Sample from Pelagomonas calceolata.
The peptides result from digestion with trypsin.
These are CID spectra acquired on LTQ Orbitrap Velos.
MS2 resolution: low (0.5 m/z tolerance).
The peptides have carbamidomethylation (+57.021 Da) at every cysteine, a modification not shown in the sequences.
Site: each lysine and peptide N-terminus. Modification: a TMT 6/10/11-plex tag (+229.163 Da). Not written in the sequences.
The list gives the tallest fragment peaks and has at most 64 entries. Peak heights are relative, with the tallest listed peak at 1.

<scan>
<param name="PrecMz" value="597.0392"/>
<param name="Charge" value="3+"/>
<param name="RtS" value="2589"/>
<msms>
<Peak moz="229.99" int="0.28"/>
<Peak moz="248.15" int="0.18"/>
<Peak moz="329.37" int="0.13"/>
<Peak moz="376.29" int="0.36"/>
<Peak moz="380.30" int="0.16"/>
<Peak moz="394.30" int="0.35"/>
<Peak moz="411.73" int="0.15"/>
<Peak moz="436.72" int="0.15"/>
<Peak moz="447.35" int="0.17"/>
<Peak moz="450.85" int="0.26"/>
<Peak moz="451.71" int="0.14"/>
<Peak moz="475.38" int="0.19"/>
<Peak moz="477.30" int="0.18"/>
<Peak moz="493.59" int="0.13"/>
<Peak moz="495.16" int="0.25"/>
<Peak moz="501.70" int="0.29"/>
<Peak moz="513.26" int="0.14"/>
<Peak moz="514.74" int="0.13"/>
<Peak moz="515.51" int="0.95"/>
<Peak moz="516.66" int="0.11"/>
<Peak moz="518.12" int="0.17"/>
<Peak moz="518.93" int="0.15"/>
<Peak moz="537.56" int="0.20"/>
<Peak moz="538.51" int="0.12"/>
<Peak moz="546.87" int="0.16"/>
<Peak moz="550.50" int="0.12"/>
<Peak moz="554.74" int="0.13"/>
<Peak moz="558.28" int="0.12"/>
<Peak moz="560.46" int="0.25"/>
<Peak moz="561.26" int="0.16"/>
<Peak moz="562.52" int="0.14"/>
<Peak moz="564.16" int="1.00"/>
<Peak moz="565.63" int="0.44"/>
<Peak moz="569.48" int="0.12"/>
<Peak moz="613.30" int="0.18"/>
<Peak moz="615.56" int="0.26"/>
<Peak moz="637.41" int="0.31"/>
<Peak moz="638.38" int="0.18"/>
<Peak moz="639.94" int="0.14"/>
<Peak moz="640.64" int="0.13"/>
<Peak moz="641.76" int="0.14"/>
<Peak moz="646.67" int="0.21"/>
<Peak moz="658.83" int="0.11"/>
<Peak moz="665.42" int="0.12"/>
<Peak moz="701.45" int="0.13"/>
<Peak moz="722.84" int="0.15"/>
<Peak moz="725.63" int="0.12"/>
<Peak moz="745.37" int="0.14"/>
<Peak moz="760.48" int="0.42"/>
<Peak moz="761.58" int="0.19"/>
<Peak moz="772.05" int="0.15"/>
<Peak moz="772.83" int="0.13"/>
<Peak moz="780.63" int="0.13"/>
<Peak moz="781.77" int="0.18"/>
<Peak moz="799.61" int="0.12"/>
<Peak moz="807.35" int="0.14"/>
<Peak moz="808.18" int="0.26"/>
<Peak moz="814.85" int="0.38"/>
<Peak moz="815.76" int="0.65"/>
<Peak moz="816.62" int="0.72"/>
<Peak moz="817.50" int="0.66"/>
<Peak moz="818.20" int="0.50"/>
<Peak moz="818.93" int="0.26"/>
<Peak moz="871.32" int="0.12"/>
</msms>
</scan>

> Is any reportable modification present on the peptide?
The answer is no.

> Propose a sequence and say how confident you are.
AKEIEPVSTK
Match confidence: 0.99
Competing matches: nothing close

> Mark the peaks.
[(376.29, "y1"), (477.30, "y2"), (760.48, "y5"), (394.30, "b3^2"), (450.85, "b4^2"), (515.51, "b5^2"), (613.30, "b7^2"), (564.16, "y3 or b6^2"), (761.58, "y5+i")]

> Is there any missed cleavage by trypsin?
1 left uncut: after K2.

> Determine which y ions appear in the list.
y1, y2 and y5.